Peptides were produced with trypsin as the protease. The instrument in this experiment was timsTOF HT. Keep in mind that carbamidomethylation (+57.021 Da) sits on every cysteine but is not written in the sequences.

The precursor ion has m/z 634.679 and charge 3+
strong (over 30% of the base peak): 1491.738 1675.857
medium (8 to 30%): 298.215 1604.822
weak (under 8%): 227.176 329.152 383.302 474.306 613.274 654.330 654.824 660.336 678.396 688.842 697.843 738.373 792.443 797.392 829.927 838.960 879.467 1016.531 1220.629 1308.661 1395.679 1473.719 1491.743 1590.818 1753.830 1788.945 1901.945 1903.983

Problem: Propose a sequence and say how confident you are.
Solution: IIALPSSGFHSNGFSLVR 99%

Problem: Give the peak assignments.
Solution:
* 474.306 = y4+
* 678.396 = y6+
* 792.443 = y7+
* 879.467 = y8+
* 1016.531 = y9+
* 1220.629 = y11+
* 654.330 = y12++
* 697.843 = y13++
* 1491.738 = y14+
* 1604.822 = y15+
* 1675.857 = y16+
* 1788.945 = y17+
* 227.176 = b2+
* 298.215 = b3+
* 688.842 = y13-H2O++
* 1473.719 = y14-H2O+
* 829.927 = y16-NH3++
* 613.274 = int PSSGFH

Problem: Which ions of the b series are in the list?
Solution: b2 and b3.

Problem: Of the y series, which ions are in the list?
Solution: y4, y6, y7, y8, y9, y11, y12, y13, y14, y15, y16 and y17.

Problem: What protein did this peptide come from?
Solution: Phosphoribosylformylglycinamidine cyclo-ligase (purM, A0A3M7LAH2), residues 176 to 193.

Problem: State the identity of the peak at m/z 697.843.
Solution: You are looking at y13++ at m/z 697.843, which corresponds to the last 13 residues (SSGFHSNGFSLVR), charge 2+.